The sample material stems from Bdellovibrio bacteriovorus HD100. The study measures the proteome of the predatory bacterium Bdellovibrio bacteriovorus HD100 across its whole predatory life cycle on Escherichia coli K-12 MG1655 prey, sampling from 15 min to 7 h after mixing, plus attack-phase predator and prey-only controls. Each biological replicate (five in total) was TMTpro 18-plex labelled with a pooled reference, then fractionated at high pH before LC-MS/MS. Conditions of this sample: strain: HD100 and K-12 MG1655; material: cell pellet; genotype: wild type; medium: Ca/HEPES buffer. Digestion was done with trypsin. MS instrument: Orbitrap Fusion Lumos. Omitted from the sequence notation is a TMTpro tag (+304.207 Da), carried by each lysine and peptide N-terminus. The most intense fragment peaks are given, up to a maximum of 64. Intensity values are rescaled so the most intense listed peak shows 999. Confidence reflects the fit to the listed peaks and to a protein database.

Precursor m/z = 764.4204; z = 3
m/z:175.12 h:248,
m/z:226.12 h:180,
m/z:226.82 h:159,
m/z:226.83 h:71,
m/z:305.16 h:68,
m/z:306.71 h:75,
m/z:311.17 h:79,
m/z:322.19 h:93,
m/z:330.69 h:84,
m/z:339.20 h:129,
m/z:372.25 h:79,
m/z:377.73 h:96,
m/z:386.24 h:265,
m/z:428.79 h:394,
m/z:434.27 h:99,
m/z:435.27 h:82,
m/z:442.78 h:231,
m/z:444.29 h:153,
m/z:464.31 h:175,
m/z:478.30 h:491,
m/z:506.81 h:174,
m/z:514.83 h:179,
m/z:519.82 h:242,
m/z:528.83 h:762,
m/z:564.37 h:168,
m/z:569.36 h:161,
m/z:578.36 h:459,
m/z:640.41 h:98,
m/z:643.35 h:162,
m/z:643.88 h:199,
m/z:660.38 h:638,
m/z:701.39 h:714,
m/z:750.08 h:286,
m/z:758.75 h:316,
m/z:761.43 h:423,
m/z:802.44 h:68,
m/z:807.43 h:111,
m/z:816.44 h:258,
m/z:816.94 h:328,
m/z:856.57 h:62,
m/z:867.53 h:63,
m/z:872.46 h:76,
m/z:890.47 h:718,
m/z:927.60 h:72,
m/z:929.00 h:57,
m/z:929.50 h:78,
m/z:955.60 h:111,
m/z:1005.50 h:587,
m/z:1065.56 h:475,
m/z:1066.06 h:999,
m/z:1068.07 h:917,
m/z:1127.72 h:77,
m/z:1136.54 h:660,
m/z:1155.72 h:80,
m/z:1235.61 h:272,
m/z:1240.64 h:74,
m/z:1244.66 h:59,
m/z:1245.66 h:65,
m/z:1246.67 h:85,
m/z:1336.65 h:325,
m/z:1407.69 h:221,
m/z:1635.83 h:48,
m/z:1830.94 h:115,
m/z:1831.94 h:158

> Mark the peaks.
y_1+ (175.12) | y_2+ (322.19) | y_3+ (435.27) | y_5+ (660.38) | y_5++ (330.69) | y_6+ (761.43) | y_7+ (890.47) | y_8+ (1005.50) | y_9+ (1136.54) | y_10+ (1235.61) | y_11+ (1336.65) | y_12+ (1407.69) | y_16+ (1830.94) | b_4++ (386.24) | b_5++ (442.78) | b_6+ (955.60) | b_6++ (478.30) | b_7++ (528.83) | b_8+ (1155.72) | b_8++ (578.36) | b_9++ (643.88) | b_10++ (701.39) | b_12++ (816.44) | b_14++ (929.00) | y_2-NH3+ (305.16) | y_5-NH3+ (643.35) | y_7-H2O+ (872.46) | b_3-NH3+ (640.41) | b_4-NH3++ (377.73) | b_5-NH3+ (867.53) | b_5-NH3++ (434.27) | b_7-H2O++ (519.82) | b_8-H2O++ (569.36) | b_12-H2O++ (807.43) | a_6+ (927.60) | a_8+ (1127.72) | parent-NH3+++ (758.75) | int(PQ) (226.12) | int(PVN) (311.17) | int(PQL) (339.20) | b_12++ isotope (816.94) | b_14++ isotope (929.50) | y_16+ isotope (1831.94)

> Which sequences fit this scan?
RPVNIATVMDETPQLFR
Confidence: confident
Close rivals: none found

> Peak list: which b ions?
b4, b5, b6, b7, b8, b9, b10, b12 and b14.

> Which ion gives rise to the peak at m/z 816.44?
The ion b_12++ gives the peak at m/z 816.44; it corresponds to the first 12 residues (RPVNIATVMDET), charge 2+.